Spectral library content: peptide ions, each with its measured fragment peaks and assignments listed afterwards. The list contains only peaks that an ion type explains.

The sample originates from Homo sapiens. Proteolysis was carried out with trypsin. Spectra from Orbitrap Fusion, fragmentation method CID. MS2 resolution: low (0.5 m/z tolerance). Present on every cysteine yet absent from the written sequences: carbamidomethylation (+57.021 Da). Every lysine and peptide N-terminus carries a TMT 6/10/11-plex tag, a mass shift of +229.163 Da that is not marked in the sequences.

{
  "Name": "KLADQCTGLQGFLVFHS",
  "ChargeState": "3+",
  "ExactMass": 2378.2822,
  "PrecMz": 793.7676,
  "msms": [[243.2, 62, "y2"], [372.2, 160, "y3-H2O"], [390.1, 83, "y3"], [443.9, 630, "b4^2+"], [489.3, 61, "y4"], [588.0, 124, "b6^2+"], [638.6, 101, "b7^2+"], [723.7, 230, "b9^2+"], [759.0, 542, "b16^3+"], [778.8, 121, "b10-H2O^2+ or b10-NH3^2+"], [806.6, 50, "y7"], [816.1, 354, "b11^2+"], [880.6, 125, "b12-H2O^2+"], [886.6, 97, "b4"], [887.6, 38, "b4 13C"], [889.7, 552, "b12^2+"], [946.3, 785, "b13^2+"], [995.8, 1000, "b14^2+"], [1069.3, 537, "b15^2+"], [1104.6, 50, "y10"]]
}
Confidence: 99%

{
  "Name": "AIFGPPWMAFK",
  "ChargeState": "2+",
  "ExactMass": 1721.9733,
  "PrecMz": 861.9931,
  "msms": [[273.2, 140, "a1"], [301.3, 544, "b1"], [376.3, 417, "y1"], [414.3, 605, "b2"], [415.3, 108, "b2 13C"], [523.4, 196, "y2"], [553.5, 347, "y7^2+"], [561.5, 474, "b3"], [562.4, 213, "b3 13C"], [590.5, 159, "a4"], [594.5, 376, "y3"], [618.4, 813, "b4"], [619.4, 215, "b4 13C"], [725.5, 184, "y4"], [812.5, 296, "b6"], [813.7, 124, "b6 13C"], [853.2, 531, "p-H2O^2+"], [998.7, 211, "b7"], [1105.7, 1000, "y7"], [1106.7, 727, "y7 13C"], [1129.6, 258, "b8"], [1162.7, 764, "y8"], [1163.7, 346, "y8 13C"], [1309.7, 523, "y9"], [1422.9, 229, "y10"], [1423.9, 161, "y10 13C"]]
}
Confidence: 99%